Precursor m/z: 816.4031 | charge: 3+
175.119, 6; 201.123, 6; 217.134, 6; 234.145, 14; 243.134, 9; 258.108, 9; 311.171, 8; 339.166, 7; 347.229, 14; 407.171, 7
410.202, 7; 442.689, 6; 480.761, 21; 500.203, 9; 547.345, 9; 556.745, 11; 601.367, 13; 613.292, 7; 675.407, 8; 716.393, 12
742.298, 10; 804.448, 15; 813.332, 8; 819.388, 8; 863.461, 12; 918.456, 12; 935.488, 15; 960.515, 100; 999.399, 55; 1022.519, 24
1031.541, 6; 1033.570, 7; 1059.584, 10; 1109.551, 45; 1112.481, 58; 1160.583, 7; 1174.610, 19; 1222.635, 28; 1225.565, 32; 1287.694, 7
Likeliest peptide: HMGWTEAADLIISSMEQSILSK, 0.99
Mods: none; Chemical formula: C106H171N27O35S2; Theoretical neutral mass: 2446.1872 Da; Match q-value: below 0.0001; From protein: Isocitrate dehydrogenase [NADP] (icd1, Q0K790); Taxon: Cupriavidus necator; Residues whose order the peaks leave open: H1-E6, S18-I19, S21-K22
Matched peaks: 201.123 [IS internal], 234.145 [y2], 347.229 [y3], 407.171 [b7++], 442.689 [b8++], 500.203 [b9++], 547.345 [y5], 556.745 [b10++], 613.292 [b11++], 675.407 [y6], 716.393 [y13-NH3++], 742.298 [b6], 804.448 [y7], 813.332 [b7], 918.456 [y8-NH3], 935.488 [y8], 999.399 [b9], 1022.519 [y9], 1109.551 [y10], 1112.481 [b10], 1222.635 [y11], 1225.565 [b11]
Apparently also in the isolation window: EAGVAIDYVLEIDVPFDAIIER [z=3] - 175.119 [y1], 258.108 [b3], 601.367 [y5], 819.388 [b8], 863.461 [y7], 960.515 [y8], 1031.541 [b10], 1059.584 [y9], 1160.583 [b11], 1174.610 [y10], 1287.694 [y11]

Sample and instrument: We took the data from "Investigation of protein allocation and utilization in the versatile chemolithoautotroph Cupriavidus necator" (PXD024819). Source species: Cupriavidus necator H16. The digesting enzyme was trypsin. The instrument was Q Exactive HF, and the fragmentation method was HCD.